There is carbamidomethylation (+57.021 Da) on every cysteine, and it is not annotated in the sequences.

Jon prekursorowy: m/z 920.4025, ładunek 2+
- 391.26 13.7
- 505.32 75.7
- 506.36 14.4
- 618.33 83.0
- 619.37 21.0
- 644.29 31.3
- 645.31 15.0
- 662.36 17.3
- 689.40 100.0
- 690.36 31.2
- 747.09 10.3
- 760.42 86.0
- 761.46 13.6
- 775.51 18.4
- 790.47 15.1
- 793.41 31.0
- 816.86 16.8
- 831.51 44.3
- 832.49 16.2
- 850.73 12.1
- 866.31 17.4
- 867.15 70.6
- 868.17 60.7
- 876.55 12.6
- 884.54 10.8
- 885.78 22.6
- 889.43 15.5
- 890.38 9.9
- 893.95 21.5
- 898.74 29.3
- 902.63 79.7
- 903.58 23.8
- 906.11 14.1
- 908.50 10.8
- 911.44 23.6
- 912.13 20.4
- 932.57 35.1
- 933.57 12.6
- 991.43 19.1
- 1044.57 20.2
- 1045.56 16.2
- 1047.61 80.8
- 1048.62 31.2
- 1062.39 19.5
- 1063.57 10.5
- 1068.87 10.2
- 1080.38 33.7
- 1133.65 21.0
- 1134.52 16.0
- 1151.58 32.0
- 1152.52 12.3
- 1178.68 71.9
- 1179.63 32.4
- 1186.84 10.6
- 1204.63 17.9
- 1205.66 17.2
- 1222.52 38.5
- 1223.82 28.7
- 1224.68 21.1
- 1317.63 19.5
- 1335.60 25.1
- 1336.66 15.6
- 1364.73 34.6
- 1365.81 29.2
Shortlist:
1. EMSQWMDTAAALNESR (firm, 99%)
Formula: C75H118N22O28S2; Precursor error: -1.2 ppm; Matched intensity: 67%; Bonds covered: 12 of 15; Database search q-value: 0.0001; Taxon: Bacillus subtilis
Labelled peaks: y3 391.26, y4 505.32, y4 13C 506.36, y5 618.33, y5 13C 619.37, b5-H2O 644.29, b5 662.36, y6 689.40, y6 13C 690.36, y13++ 747.09, y7 760.42, y7 13C 761.46, y14++ 790.47, b6 793.41, y8 831.51, y8 13C 832.49, b7 908.50, prec-H2O++ 911.44, y9 932.57, y9 13C 933.57, b8-H2O 991.43, y10 1047.61, y10 13C 1048.62, b9-H2O 1062.39, b9-H2O 13C 1063.57, b9 1080.38, b10 1151.58, b10 13C 1152.52, y11 1178.68, y11 13C 1179.63, b11-H2O 1204.63, b11-H2O 13C 1205.66, b11 1222.52, b12-H2O 1317.63, b12 1335.60, b12 13C 1336.66, y12 1364.73, y12 13C 1365.81

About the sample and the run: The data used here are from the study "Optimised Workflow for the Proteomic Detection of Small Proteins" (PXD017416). Sample origin: Bacillus subtilis subsp. subtilis str. 168. Sample details: strain: 168 trp+; material: cells; extract: trypsin digest; method: LTQ Orbitrap Elite, CID. Peptides were generated by digestion with trypsin. Fragmentation: CID. Fragment tolerance: 0.5 m/z.